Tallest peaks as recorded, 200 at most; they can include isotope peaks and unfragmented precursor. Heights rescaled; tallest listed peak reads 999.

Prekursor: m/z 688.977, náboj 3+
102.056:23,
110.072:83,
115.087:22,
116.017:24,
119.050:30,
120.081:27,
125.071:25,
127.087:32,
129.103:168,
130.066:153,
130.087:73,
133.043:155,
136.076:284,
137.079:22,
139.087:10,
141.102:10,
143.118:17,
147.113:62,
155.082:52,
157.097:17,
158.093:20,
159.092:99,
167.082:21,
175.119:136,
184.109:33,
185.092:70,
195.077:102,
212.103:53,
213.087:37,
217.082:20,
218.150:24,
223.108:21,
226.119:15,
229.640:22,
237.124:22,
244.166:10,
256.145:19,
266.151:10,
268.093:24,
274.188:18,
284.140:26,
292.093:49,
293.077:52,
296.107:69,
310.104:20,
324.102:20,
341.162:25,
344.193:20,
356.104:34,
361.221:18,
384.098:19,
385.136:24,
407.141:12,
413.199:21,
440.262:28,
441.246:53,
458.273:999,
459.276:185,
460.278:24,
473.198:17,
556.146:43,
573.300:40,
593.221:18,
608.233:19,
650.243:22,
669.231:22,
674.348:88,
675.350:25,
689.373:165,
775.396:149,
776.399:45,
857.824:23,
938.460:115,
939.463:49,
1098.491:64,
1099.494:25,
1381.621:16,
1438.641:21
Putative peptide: NPDGDKGPWC[+57.0215]YTTDPSVR
How sure: very strong, 99%
Mods: carbamidomethylation on C10
Molecular formula: C88H129N25O31S
Cleavages seen: 12 of 17
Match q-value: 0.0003
Protein match: Plasminogen (PLG, A0A9L0SQ87)
Residues: 495-512
Neutral mass: 2063.909 Da
Labelled peaks:
ion	m/z
int. GP-CO	127.087
imm. C(cam)	133.043
imm. Y	136.076
imm. Y iso1	137.079
int. GP	155.082
int. PS-CO	157.097
y1-NH3+	158.093
imm. W	159.092
int. PS-H2O	167.082
y1+	175.119
a2+	184.109
int. PS	185.092
b2-NH3+	195.077
b2+	212.103
int. PD	213.087
int. TD	217.082
y4++	229.640
int. PW-CO	256.145
y2+	274.188
int. PW	284.140
int. C[+57.0215]Y-CO	296.107
b3-NH3+	310.104
int. C[+57.0215]Y	324.102
int. GPW	341.162
y3-NH3+	344.193
y3+	361.221
int. PDGD	385.136
y4-H2O+	440.262
y4-NH3+	441.246
y4+	458.273
y4+ iso1	459.276
y4+ iso2	460.278
y5+	573.300
y6+	674.348
y6+ iso1	675.350
y7+	775.396
y7+ iso1	776.399
y8+	938.460
y8+ iso1	939.463
y9+	1098.491
y9+ iso1	1099.494
y11+	1381.621
y12+	1438.641

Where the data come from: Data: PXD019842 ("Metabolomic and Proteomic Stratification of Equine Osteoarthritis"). In terms of species, the sample is from Equus caballus. Synovial fluid from horses with varying osteoarthritis severity was analysed by label-free proteomics, both native and after ProteoMiner depletion. The study aims to find protein markers that stratify osteoarthritis severity. The sample: material: synovial fluid; extract: native (no depletion). Proteins were subjected to digestion with trypsin. The instrument used was Q Exactive.